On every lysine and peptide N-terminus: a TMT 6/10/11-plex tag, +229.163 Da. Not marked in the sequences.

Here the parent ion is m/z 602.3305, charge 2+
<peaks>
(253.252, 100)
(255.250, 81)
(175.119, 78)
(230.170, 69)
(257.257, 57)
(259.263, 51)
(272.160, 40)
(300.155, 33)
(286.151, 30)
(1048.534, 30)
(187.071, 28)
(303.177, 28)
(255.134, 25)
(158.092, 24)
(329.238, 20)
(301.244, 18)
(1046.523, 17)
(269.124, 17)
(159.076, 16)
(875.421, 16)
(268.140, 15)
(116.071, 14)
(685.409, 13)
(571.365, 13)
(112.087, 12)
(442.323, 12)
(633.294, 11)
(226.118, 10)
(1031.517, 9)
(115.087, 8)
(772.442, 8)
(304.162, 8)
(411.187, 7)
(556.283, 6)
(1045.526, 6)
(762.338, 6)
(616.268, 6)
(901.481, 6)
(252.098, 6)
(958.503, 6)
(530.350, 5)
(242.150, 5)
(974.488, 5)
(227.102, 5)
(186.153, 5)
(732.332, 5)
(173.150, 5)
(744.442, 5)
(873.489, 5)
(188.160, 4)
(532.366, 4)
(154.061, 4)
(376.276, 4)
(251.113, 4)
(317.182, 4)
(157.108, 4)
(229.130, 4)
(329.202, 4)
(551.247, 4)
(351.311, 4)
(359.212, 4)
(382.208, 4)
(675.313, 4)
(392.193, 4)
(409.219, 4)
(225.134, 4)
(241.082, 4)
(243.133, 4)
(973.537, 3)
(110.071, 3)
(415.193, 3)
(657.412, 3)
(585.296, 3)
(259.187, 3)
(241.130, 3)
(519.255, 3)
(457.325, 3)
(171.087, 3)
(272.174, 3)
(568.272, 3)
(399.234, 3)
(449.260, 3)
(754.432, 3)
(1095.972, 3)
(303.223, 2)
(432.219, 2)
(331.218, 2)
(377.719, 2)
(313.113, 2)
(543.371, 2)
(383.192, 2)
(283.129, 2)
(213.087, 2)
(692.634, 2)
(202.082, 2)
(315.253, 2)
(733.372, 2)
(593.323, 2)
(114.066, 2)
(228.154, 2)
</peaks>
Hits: {"VIENSEGAR": "99%"}
Chemical formula: C47[13C]4H87N14[15N]O18
Theoretical neutral mass: 1202.6458 Da
Precursor mass error: +0.5 ppm
Share of listed intensity explained: 36%
Backbone bonds with an ion: 8 of 8
Residues whose order the peaks leave open: none
Explained peaks: 175.119 is y1; 230.170 is whole tag; 286.151 is y3-NH3; 303.177 is y3; 158.092 is y1-NH3; 329.238 is b1; 301.244 is a1; 875.421 is y8; 685.409 is b4; 571.365 is b3; 112.087 is imm. R-NH3; 442.323 is b2; 633.294 is y6; 772.442 is b5; 762.338 is y7; 616.268 is y6-NH3; 901.481 is b6; 958.503 is b7; 744.442 is a5; 873.489 is a6; 157.108 is y1-H2O; 229.130 is y2-NH3; 415.193 is y4-NH3; 657.412 is a4; 519.255 is y5; 754.432 is b5-H2O; 432.219 is y4; 543.371 is a3; 593.323 is parent-H2O++

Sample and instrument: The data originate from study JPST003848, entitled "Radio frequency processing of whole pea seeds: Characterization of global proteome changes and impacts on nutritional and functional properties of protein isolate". Organism: Lathyrus oleraceus subsp. oleraceus. The digestion used trypsin. These spectra were measured on Q Exactive.